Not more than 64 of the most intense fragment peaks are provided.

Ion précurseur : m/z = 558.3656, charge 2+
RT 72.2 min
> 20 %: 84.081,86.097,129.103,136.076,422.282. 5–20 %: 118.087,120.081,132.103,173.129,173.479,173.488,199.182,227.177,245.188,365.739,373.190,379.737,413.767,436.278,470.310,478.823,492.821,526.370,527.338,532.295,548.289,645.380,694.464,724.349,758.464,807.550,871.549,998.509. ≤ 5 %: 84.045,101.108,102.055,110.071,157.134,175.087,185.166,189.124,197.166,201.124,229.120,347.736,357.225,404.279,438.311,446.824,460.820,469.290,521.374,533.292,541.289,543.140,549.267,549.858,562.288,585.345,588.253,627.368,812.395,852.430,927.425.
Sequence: KQM(ox)KLLLLL (firm)
Modified residues: oxidation on M3 | Formula: C52H98N12O12S | Calculated mass: 1114.7148 Da | Matched intensity: 48% | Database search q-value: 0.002 | Order taken from the database: K1-K4
Assignments: y1 +L = 132.103, y2 +L = 245.188, b4 = 532.295, b5 +L = 645.380, b6 +L = 758.464, b6^2 = 379.737, b7 +L = 871.549, b7^2 = 436.278, b8^2 +L = 492.821, y2-18 = 227.177, b5-18 = 627.368, b6-64 = 694.464, b7-64 = 807.550, a1 = 101.108, precursor-64^2 = 526.370, precursor-17^2 = 549.858, Imm-Q-17 = 84.045, Imm-K-17 = 84.081, Imm-L/I = 86.097

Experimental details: Organism of origin: Homo sapiens. The sample: run type: fraction series; strain: SK-N-MC expressing HLA-A*02:01; material: cells; health: Ewing sarcoma; treatment: interferon gamma; dose: 100 IU/mL; time: 24 h; extract: HLA class I peptides (bb7.2 immunoprecipitation); fraction: 2. Data were acquired on peptides that had not been treated with a protease. Acquisition: HCD on Orbitrap Fusion.